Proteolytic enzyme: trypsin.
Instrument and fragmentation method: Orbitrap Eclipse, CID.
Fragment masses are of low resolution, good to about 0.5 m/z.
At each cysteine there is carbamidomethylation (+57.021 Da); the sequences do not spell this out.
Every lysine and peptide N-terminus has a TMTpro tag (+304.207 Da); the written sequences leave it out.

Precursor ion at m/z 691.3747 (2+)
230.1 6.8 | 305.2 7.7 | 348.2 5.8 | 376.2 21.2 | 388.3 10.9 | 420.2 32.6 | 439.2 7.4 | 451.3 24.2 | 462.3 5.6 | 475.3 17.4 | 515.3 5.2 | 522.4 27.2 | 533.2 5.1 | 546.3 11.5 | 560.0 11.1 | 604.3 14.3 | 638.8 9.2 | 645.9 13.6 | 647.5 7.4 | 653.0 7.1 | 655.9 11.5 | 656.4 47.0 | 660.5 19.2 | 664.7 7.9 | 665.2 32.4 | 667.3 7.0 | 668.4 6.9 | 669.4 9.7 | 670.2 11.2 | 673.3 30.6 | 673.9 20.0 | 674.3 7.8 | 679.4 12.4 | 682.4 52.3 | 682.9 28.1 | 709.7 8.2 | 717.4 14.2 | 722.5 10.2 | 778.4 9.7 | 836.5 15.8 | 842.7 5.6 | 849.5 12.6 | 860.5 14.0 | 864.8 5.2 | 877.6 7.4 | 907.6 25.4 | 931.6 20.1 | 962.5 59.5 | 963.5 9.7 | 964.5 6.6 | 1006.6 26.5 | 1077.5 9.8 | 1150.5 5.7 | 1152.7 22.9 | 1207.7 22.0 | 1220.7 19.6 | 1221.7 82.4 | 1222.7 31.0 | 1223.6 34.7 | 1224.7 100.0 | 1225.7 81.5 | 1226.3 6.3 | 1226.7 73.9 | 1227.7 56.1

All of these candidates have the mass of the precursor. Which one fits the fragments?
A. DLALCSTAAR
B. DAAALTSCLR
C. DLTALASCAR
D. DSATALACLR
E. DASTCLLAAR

It is A, DLALCSTAAR.

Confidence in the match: very high
Identified fragments: 665.2 y6, 778.4 y7, 849.5 y8, 962.5 y9, 420.2 b1, 533.2 b2, 604.3 b3, 717.4 b4, 877.6 b5, 1207.7 b9, 647.5 y6-H2O, 515.3 b2-H2O, 682.4 prec-H2O(2+), 963.5 y9 isotope